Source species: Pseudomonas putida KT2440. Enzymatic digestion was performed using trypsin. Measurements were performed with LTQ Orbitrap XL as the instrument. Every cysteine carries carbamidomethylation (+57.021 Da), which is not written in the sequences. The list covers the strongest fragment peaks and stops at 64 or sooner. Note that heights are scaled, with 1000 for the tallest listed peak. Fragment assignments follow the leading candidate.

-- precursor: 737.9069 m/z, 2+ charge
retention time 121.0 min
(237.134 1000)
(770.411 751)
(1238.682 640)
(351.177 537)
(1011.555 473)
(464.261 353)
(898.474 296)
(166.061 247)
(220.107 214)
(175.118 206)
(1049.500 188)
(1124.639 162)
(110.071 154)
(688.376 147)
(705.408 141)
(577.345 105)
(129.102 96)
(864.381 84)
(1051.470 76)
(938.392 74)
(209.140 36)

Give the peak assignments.
y1 +R 175.118, y7 770.411, y8 +Q 898.474, y9 +L 1011.555, y10 +I 1124.639, y11 +N 1238.682, y12++ +H 688.376, b2 +VH 237.134, b3 +N 351.177, b4 +I 464.261, b5 +L 577.345, b6 +Q 705.408, a2 209.140, immonium H 110.071

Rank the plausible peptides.
* VHNILQPVLGNDR (99%)

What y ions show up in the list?
y1, y7, y8, y9, y10, y11 and y12.